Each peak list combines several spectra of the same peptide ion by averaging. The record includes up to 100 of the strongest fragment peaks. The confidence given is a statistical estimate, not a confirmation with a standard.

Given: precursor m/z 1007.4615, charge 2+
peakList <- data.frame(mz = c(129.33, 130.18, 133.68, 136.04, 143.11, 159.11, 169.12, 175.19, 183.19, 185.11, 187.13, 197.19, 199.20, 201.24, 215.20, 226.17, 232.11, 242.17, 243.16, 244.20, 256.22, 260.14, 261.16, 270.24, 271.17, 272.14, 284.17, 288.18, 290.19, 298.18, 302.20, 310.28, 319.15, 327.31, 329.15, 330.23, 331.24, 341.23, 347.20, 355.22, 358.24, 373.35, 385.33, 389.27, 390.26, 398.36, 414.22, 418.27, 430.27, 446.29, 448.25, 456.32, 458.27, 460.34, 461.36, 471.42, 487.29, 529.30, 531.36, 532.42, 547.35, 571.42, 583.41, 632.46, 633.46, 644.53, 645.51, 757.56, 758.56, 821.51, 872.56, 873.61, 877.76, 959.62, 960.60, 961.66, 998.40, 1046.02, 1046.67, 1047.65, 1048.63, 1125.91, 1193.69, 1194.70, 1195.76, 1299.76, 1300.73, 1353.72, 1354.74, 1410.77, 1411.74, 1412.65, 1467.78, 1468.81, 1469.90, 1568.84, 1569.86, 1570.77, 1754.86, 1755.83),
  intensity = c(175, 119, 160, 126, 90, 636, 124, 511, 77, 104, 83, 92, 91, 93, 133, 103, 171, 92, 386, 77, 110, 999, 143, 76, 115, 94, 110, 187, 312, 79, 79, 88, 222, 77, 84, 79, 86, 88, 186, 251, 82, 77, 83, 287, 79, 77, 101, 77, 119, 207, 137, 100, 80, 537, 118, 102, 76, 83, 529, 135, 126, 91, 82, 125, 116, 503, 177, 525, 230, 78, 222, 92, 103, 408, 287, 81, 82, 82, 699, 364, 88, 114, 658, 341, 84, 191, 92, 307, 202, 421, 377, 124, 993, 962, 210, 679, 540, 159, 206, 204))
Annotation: 159.11 Imm-W; 175.19 y1; 232.11 a2; 242.17 b2-H2O; 260.14 b2; 290.19 y2; 389.27 y3; 390.26 y3+i; 418.27 a3; 446.29 b3; 460.34 y4; 461.36 y4+i; 529.30 b4-H2O; 531.36 y5; 532.42 y5+i; 547.35 b4; 644.53 y6; 645.51 y6+i; 757.56 y7; 758.56 y7+i; 821.51 b7; 872.56 y8; 873.61 y8+i; 959.62 y9; 960.60 y9+i; 998.40 p-H2O²⁺; 1046.67 y10; 1047.65 y10+i; 1193.69 y11; 1194.70 y11+i; 1353.72 y12; 1354.74 y12+i; 1410.77 y13; 1411.74 y13+i; 1467.78 y14; 1468.81 y14+i; 1568.84 y15; 1569.86 y15+i; 1754.86 y16; 1755.83 y16+i
Possible peptides:
1. VC(+57.02)WTGGC(+57.02)FSSDILAAVDR (0.99)
Molecular formula: C86H132N24O28S2
Monoisotopic mass: 2012.9084 Da
Explained intensity: 67%

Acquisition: The specimen is from Zea mays. Precursors were fragmented using HCD. Fragment masses are of low resolution, good to about 0.5 m/z.